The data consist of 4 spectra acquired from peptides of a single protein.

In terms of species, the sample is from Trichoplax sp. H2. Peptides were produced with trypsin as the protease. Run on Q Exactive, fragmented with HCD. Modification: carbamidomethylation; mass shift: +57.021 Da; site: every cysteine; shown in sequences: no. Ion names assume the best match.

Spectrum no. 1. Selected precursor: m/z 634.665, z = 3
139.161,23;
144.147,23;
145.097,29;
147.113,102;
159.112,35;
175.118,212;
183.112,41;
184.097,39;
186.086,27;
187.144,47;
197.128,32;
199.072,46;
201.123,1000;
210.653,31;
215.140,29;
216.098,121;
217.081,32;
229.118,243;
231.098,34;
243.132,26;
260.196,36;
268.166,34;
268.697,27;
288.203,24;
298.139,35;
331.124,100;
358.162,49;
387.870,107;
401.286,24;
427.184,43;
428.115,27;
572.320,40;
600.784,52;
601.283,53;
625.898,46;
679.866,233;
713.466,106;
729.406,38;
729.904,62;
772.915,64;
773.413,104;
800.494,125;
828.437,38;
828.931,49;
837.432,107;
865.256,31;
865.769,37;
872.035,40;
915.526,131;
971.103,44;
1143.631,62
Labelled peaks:
175.118 → y1
288.203 → y2
401.286 → y3
713.466 → y6
800.494 → y7
915.526 → y8
1143.631 → y10
572.320 → y10²⁺
679.866 → y12²⁺
729.406 → y13²⁺
772.915 → y14²⁺
837.432 → y15²⁺
229.118 → b2
358.162 → b3
828.437 → y15-H2O²⁺
828.931 → y15-NH3²⁺
427.184 → b4-H2O
201.123 → a2
199.072 → int. ES-H2O
215.140 → int. LE-CO
216.098 → int. SQ
217.081 → int. ES
243.132 → int. LE
331.124 → int. SQD
729.904 → y13²⁺ 13C
773.413 → y14²⁺ 13C
Candidate sequences:
#1 DLESVSQDIDSPSKLLR, 99%

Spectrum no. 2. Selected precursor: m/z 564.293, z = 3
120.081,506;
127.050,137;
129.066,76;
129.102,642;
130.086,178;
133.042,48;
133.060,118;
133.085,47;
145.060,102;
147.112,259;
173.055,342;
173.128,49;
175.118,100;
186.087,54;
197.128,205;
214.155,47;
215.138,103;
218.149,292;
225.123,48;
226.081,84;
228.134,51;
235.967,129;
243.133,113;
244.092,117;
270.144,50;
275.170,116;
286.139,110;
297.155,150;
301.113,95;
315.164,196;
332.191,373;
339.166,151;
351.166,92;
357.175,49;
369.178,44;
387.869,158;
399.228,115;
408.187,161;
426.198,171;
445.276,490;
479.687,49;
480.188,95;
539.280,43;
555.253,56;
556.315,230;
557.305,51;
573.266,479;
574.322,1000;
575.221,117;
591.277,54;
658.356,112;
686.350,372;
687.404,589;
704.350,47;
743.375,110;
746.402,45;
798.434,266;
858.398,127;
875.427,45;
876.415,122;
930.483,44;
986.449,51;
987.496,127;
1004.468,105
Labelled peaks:
147.112 → y1
218.149 → y2
332.191 → y3
445.276 → y4
574.322 → y5
687.404 → y6
930.483 → y8
987.496 → y9
315.164 → b3
591.277 → b5
704.350 → b6
876.415 → b8
1004.468 → b9
129.102 → y1-H2O
130.086 → y1-NH3
556.315 → y5-H2O
798.434 → y7-NH3
399.228 → y7-H2O²⁺
297.155 → b3-H2O
426.198 → b4-H2O
573.266 → b5-H2O
686.350 → b6-H2O
743.375 → b7-H2O
858.398 → b8-H2O
986.449 → b9-H2O
145.060 → int. GD-CO
173.055 → int. GD
186.087 → int. NA
215.138 → int. IE-CO
225.123 → int. IE-H2O
228.134 → int. LN
243.133 → int. IE
244.092 → int. DQ
286.139 → int. LGD
301.113 → int. GDQ
357.175 → int. DQI
120.081 → Imm-F
Candidate sequences:
#1 EGKEFLGDQIELNAK, 99%

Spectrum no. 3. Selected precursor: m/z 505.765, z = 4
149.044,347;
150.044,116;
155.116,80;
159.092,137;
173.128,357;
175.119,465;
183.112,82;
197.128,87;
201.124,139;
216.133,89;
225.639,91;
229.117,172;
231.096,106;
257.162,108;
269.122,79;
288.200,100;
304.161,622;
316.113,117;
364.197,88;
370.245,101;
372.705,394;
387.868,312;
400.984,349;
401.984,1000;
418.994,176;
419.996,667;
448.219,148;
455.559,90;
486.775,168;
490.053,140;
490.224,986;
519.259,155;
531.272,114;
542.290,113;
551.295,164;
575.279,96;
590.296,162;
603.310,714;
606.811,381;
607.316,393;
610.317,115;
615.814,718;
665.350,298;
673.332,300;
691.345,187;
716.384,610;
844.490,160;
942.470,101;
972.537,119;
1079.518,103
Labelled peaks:
175.119 → y1
304.161 → y2
490.224 → y4
603.310 → y5
716.384 → y6
844.490 → y7
972.537 → y9
486.775 → y9²⁺
551.295 → y10²⁺
615.814 → y11²⁺
665.350 → y12²⁺
216.133 → b2
159.092 → b3²⁺
448.219 → b4
519.259 → b5
590.296 → b6
691.345 → b7
542.290 → y10-H2O²⁺
606.811 → y11-H2O²⁺
607.316 → y11-NH3²⁺
673.332 → b7-H2O
173.128 → int. TV-CO
183.112 → int. TV-H2O
201.124 → int. TV
229.117 → int. VE
316.113 → int. EEG
370.245 → int. GAKL
Candidate sequences:
#1 KSTMAATVEEGAKLIGEER, 99%

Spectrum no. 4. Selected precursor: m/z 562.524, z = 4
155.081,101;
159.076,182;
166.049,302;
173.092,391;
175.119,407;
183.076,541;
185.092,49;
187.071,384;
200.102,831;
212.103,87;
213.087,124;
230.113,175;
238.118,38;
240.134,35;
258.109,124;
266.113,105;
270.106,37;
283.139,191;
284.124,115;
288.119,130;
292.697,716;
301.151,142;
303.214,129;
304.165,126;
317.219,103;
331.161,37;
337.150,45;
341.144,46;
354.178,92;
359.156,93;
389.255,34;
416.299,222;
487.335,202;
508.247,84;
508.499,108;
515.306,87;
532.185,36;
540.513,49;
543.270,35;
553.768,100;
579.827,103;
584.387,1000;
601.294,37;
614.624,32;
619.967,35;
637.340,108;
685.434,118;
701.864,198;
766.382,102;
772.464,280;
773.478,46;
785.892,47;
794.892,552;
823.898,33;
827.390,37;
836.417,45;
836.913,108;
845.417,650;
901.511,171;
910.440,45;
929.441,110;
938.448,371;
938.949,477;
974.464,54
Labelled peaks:
175.119 → y1
303.214 → y2
416.299 → y3
487.335 → y4
584.387 → y5
292.697 → y5²⁺
685.434 → y6
772.464 → y7
901.511 → y8
515.306 → y9²⁺
579.827 → y10²⁺
637.340 → y11²⁺
701.864 → y12²⁺
766.382 → y13²⁺
794.892 → y14²⁺
845.417 → y15²⁺
938.448 → y17²⁺
200.102 → b2
301.151 → b3
785.892 → y14-H2O²⁺
836.417 → y15-H2O²⁺
929.441 → y17-H2O²⁺
183.076 → b2-NH3
283.139 → b3-H2O
284.124 → b3-NH3
354.178 → b4-H2O
155.081 → int. TA-H2O
159.076 → int. TG
173.092 → int. TA
187.071 → int. GE
212.103 → int. QT-H2O
230.113 → int. QT
258.109 → int. AGE
270.106 → int. GET-H2O
288.119 → int. GET
359.156 → int. TAGE
938.949 → y17²⁺ 13C
Candidate sequences:
#1 AQTAGETGEEDEKESTPALKR, 99%

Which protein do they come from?
Uncharacterized protein (TRIADDRAFT_64030, B3S004, Trichoplax adhaerens).

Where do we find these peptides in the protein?
EGKEFLGDQIELNAK (20-34), DLESVSQDIDSPSKLLR (41-57), KSTMAATVEEGAKLIGEER (58-76), AQTAGETGEEDEKESTPALKR (82-102).

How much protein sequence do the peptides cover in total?
37% of the protein: 72 of 193 residues.